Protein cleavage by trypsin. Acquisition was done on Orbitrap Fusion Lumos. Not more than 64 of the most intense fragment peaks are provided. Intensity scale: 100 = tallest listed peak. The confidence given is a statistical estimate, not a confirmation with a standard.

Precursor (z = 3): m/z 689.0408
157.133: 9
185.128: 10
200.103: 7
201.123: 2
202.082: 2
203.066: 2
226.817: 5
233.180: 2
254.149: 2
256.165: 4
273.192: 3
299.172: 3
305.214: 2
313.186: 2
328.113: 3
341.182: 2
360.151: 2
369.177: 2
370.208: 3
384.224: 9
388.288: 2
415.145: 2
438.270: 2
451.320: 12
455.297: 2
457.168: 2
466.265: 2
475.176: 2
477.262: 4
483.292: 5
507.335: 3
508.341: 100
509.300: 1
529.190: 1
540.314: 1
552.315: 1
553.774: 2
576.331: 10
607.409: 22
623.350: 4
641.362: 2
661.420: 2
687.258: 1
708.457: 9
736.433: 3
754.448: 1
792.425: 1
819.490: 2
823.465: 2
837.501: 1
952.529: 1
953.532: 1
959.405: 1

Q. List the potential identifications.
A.
* AIAQVGTISANSDETVGK[+304.2071] (0.99)

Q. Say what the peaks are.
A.
  508.341 y2
  607.409 y3
  451.320 y1
  185.128 b2
  708.457 y4
  384.224 b4
  157.133 a2
  200.103 internal AQ
  483.292 b5
  256.165 b3
  623.350 b7-H2O
  736.433 b8-H2O
  299.172 internal AQV
  641.362 b7
  202.082 internal NS
  313.186 internal IAQ
  455.297 a5
  305.214 tag ion
  466.265 b5-NH3
  819.490 y5-H2O
  360.151 internal SANS
  201.123 internal IS
  823.465 b9-H2O
  203.066 internal SD
  837.501 y5
  754.448 b8
  540.314 b6
  953.532 y6 13C
  952.529 y6

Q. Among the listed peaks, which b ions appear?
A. b2, b3, b4, b5, b6, b7 and b8.

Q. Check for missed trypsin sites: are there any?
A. No site was missed.

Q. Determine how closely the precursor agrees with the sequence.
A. Error -0.9 ppm vs. calculated m/z 689.0414.

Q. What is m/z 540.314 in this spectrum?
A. m/z 540.314 represents b6, namely the first 6 residues (AIAQVG), charge 1+.